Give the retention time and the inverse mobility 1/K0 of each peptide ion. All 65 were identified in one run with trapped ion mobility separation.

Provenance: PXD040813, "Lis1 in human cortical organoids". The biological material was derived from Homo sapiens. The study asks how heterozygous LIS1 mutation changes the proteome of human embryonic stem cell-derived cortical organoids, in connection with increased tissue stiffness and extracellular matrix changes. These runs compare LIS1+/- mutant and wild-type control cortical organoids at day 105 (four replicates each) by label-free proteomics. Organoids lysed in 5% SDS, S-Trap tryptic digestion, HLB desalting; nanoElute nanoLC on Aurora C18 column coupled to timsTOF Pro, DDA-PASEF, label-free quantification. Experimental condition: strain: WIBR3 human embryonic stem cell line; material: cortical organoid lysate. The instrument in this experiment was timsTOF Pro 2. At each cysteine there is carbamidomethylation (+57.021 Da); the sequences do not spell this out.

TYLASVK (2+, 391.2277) RT 16.7 min; 1/K0 = 0.718
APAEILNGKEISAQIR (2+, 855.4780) RT 44.3 min; 1/K0 = 1.085
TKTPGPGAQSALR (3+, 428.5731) RT 10.8 min; 1/K0 = 0.732
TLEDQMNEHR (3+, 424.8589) RT 13.3 min; 1/K0 = 0.698
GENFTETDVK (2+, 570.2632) RT 19.5 min; 1/K0 = 0.843
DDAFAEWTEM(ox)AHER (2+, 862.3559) RT 47.4 min; 1/K0 = 1.016
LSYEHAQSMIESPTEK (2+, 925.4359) RT 36.0 min; 1/K0 = 1.078
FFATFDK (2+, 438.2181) RT 39.9 min; 1/K0 = 0.742
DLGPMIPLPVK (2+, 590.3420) RT 69.4 min; 1/K0 = 0.848
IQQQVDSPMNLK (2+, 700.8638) RT 33.4 min; 1/K0 = 0.934
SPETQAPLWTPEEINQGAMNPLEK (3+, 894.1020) RT 69.4 min; 1/K0 = 0.940
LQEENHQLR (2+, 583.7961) RT 6.9 min; 1/K0 = 0.872
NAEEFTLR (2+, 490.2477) RT 28.4 min; 1/K0 = 0.796
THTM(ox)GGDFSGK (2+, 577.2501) RT 3.8 min; 1/K0 = 0.842
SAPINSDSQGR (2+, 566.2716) RT 6.5 min; 1/K0 = 0.831
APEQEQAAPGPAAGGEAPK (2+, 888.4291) RT 17.7 min; 1/K0 = 1.039
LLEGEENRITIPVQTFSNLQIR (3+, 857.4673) RT 70.9 min; 1/K0 = 0.912
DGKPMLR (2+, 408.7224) RT 6.0 min; 1/K0 = 0.757
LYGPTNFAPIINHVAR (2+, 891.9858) RT 59.0 min; 1/K0 = 1.082
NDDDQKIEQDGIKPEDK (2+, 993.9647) RT 16.2 min; 1/K0 = 1.085
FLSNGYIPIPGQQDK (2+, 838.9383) RT 58.1 min; 1/K0 = 1.025
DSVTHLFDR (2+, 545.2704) RT 36.0 min; 1/K0 = 0.842
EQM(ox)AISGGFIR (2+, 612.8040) RT 35.6 min; 1/K0 = 0.882
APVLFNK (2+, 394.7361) RT 24.7 min; 1/K0 = 0.715
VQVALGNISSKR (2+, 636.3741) RT 25.4 min; 1/K0 = 0.944
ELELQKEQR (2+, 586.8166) RT 10.9 min; 1/K0 = 0.873
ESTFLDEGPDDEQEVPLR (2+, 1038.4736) RT 56.4 min; 1/K0 = 1.115
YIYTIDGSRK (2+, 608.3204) RT 21.4 min; 1/K0 = 0.918
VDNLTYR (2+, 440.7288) RT 15.2 min; 1/K0 = 0.743
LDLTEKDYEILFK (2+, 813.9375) RT 63.8 min; 1/K0 = 1.056
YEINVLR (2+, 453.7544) RT 38.9 min; 1/K0 = 0.790
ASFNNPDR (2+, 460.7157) RT 8.4 min; 1/K0 = 0.741
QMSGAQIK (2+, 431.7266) RT 7.5 min; 1/K0 = 0.752
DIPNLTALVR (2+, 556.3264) RT 65.7 min; 1/K0 = 0.836
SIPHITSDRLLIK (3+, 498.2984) RT 43.8 min; 1/K0 = 0.756
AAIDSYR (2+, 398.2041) RT 12.0 min; 1/K0 = 0.725
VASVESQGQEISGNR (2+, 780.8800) RT 19.2 min; 1/K0 = 0.954
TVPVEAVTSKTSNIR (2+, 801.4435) RT 30.0 min; 1/K0 = 1.042
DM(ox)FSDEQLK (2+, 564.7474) RT 43.4 min; 1/K0 = 0.820
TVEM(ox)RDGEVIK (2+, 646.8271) RT 11.5 min; 1/K0 = 0.909
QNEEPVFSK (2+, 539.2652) RT 17.5 min; 1/K0 = 0.832
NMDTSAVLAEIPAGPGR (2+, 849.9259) RT 59.7 min; 1/K0 = 1.020
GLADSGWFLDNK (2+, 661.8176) RT 41.3 min; 1/K0 = 0.931
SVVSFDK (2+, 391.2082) RT 20.2 min; 1/K0 = 0.702
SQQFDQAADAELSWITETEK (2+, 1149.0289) RT 71.3 min; 1/K0 = 1.191
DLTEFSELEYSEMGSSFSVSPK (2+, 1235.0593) RT 80.6 min; 1/K0 = 1.242
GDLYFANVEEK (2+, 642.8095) RT 44.1 min; 1/K0 = 0.932
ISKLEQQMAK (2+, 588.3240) RT 11.4 min; 1/K0 = 0.904
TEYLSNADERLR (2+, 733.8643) RT 26.4 min; 1/K0 = 0.968
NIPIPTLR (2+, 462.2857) RT 50.0 min; 1/K0 = 0.778
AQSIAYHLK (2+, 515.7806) RT 15.4 min; 1/K0 = 0.846
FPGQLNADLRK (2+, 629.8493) RT 30.7 min; 1/K0 = 0.931
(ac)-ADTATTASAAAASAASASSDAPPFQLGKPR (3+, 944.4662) RT 61.6 min; 1/K0 = 1.137
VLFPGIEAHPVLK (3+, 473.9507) RT 54.9 min; 1/K0 = 0.788
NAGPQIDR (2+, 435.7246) RT 8.4 min; 1/K0 = 0.740
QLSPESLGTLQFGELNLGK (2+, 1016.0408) RT 75.5 min; 1/K0 = 1.138
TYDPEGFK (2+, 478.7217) RT 22.2 min; 1/K0 = 0.784
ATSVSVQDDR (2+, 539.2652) RT 9.8 min; 1/K0 = 0.820
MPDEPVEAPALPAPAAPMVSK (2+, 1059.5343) RT 61.7 min; 1/K0 = 1.154
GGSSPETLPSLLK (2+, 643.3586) RT 49.8 min; 1/K0 = 0.931
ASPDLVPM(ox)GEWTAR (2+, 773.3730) RT 49.0 min; 1/K0 = 0.996
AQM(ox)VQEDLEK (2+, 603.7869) RT 14.5 min; 1/K0 = 0.898
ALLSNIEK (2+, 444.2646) RT 29.6 min; 1/K0 = 0.765
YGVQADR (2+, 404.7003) RT 7.9 min; 1/K0 = 0.711
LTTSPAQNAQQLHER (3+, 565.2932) RT 17.9 min; 1/K0 = 0.796